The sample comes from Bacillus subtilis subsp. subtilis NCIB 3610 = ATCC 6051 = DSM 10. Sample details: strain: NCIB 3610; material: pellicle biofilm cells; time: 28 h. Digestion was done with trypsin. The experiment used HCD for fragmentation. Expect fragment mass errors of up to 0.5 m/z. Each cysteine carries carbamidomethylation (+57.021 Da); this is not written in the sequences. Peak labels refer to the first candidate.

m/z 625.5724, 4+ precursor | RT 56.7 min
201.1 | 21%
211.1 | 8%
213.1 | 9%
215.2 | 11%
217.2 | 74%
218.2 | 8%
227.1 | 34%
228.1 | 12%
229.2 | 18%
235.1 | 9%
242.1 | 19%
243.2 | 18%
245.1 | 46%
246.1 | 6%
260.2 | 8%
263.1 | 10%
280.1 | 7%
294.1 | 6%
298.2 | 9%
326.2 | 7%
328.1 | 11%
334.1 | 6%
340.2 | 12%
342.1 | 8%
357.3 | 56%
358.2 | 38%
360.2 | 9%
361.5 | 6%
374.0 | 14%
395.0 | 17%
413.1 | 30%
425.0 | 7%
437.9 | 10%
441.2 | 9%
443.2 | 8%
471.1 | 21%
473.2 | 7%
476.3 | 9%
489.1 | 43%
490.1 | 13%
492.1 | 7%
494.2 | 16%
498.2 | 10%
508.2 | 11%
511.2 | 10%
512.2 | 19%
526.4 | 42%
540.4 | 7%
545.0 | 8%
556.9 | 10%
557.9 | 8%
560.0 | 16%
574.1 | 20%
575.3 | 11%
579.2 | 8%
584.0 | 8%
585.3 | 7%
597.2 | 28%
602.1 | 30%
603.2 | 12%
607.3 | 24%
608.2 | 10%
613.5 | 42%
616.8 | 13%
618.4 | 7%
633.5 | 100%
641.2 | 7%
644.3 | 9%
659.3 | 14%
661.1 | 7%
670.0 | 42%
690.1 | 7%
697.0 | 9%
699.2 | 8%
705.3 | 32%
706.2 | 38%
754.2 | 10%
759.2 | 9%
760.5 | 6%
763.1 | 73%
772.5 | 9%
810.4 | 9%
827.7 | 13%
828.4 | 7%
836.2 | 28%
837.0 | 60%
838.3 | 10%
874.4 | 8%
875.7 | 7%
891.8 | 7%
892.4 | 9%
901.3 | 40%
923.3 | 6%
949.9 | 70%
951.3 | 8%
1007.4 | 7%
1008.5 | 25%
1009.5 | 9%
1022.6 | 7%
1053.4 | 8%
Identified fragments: y2 +IK 260.2 | y3 +P 357.3 | y4 +H 494.2 | y5 +F 641.2 | y9^2 556.9 | y10^2 +L 613.5 | y11^2 +L 670.0 | y12^2 +A 705.3 | y13^2 +D 763.1 | y15^2 +EF 901.3 | y16^2 +P 949.9 | y16^3 633.5 | b2 +ML 245.1 | b3 +E 374.0 | b4 +D 489.1 | b5 +L 602.1 | b6 +P 699.2 | b7 +E 828.4 | y2-H2O 242.1 | y3-NH3 340.2 | y4-H2O 476.3 | b2-H2O 227.1 | b4-H2O 471.1 | a2 217.2 | y7-NH3 or b7-H2O 810.4 | b4 isotope 490.1 | b5 isotope 603.2
Peptide: MLEDLPEFDALLERGEFHPIK
Reliability: 0.99
Stretches of unproven order: M1-L2, E13-E16, I20-K21